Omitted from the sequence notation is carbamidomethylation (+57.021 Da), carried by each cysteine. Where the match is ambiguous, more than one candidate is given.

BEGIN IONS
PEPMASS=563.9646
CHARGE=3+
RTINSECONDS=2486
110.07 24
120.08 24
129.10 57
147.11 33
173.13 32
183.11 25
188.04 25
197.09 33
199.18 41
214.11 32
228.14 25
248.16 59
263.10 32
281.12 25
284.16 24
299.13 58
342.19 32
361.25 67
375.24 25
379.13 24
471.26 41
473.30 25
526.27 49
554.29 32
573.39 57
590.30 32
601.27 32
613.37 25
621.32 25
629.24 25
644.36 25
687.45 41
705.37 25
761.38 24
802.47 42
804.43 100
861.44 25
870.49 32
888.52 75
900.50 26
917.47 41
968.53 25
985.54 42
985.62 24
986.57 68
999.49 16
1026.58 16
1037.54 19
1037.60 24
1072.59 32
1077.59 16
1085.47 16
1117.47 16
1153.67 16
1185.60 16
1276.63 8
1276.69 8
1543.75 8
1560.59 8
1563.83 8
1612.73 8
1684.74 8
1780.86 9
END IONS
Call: VNLSGM(+15.99)SPSNNLVLTK, very strong
PTMs: oxidation on M6
From protein: Serpin B6 (LOC122140051, A0A9Q9X9J7)
Taxon: Cyprinus carpio
Observed mass: 1688.872 Da
Residues the ladder does not order: V1-S4, S9-N10, L12-V13
Peaks accounted for: 147.11: y1 | 197.09: b2-NH3 | 248.16: y2 | 281.12: int PSN-H2O | 299.13: int PSN | 361.25: y3 | 379.13: int SGM(+15.99)S | 471.26: b5 | 554.29: b6-CH4SO | 573.39: y5 | 601.27: b6-NH3 | 687.45: y6 | 870.49: y8-H2O | 888.52: y8 | 968.53: y9-NH3 | 985.54: y9 | 1072.59: y10 | 1117.47: b11 | 1276.63: y12 | 1543.75: b15

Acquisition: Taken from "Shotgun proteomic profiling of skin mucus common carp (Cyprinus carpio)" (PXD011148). Sample species: Cyprinus carpio. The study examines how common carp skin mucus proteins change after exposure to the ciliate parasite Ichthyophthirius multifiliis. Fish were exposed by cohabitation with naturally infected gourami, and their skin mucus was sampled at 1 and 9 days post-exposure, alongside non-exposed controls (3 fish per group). Experimental condition: material: skin mucus; treatment: Ichthyophthirius multifiliis exposure by cohabitation; time: 9 days post-exposure; group: exposed 9 days. The protease used was trypsin. What were the spectra measured on? TripleTOF 5600.